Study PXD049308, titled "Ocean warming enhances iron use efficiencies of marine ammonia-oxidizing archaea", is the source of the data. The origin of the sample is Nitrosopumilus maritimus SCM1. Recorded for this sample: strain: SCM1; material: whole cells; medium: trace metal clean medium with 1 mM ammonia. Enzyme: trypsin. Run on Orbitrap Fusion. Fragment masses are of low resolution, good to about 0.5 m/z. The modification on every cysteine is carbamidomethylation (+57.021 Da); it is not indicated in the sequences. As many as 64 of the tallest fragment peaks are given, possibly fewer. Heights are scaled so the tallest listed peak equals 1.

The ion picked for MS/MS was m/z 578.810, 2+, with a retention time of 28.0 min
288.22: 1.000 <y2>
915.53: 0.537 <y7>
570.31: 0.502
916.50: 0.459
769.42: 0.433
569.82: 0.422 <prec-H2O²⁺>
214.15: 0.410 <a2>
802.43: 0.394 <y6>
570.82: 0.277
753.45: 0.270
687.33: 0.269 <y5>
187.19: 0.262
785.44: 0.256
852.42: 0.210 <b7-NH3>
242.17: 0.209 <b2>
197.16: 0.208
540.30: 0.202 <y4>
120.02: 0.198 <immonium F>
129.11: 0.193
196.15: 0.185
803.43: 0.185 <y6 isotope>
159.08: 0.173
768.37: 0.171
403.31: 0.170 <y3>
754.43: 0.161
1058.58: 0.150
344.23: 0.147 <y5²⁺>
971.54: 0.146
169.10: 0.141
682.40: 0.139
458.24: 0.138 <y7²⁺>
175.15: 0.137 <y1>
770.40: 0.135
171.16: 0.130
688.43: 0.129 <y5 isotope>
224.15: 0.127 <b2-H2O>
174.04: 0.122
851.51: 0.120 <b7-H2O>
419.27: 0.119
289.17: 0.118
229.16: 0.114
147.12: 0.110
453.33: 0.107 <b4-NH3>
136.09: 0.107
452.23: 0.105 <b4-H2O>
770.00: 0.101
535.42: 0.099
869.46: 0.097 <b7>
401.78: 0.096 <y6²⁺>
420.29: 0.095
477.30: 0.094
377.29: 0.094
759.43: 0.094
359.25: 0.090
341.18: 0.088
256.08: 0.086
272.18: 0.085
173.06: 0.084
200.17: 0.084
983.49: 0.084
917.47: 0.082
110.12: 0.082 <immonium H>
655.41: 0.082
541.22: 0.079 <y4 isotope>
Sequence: QILDFHDLR
Posterior probability: 0.99
Runners-up: none found
Elemental formula: C52H81N15O15 | Matched intensity: 46% | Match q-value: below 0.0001 | Protein's organism: Nitrosopumilus maritimus | Observed mass: 1155.605 Da | Stretches of unproven order: Q1-I2